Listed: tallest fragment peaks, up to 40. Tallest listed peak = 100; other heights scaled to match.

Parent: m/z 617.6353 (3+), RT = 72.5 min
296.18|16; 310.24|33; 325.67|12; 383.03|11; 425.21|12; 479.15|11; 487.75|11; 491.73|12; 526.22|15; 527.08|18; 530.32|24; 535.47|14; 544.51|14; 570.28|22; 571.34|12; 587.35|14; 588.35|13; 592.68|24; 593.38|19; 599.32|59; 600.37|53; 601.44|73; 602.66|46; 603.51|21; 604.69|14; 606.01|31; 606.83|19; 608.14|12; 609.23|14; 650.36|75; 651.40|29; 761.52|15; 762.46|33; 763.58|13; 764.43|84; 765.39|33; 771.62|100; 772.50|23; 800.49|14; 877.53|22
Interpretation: AKELGATEC[Propionamide]INPQDYK (highly likely, 90%)
Modified residues: propionamide on C9; Elemental formula: C79H127N21O28S; Calculated monoisotopic mass: 1849.8880 Da; Explained intensity: 52%; Cleavages seen: 7 of 15; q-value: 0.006; Order taken from the database: A1-A6, T7-E8, P12-Q13, Y15-K16
What each peak is: {"771.62": "b14(2+)", "764.43": "y6", "650.36": "y5", "601.44": "b11(2+)", "310.24": "y2", "765.39": "y6 13C", "651.40": "y5 13C", "877.53": "y7", "570.28": "b6", "526.22": "y8(2+)", "535.47": "b10-H2O(2+)", "544.51": "b10(2+)", "800.49": "b8", "325.67": "y5(2+)", "425.21": "y3", "487.75": "b9(2+)"}

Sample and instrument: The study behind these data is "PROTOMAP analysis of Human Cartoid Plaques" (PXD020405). Taxonomy: Homo sapiens. Recorded for this sample: material: carotid atherosclerotic plaque tissue; clinical group: carotid atherosclerosis; method: SDS-PAGE in-gel tryptic digest, label-free LC-MS/MS; fraction: gel band 13. Proteins were proteolysed with trypsin. Method used for fragmentation: CID. The fragment scans are low resolution (about ±0.5 m/z).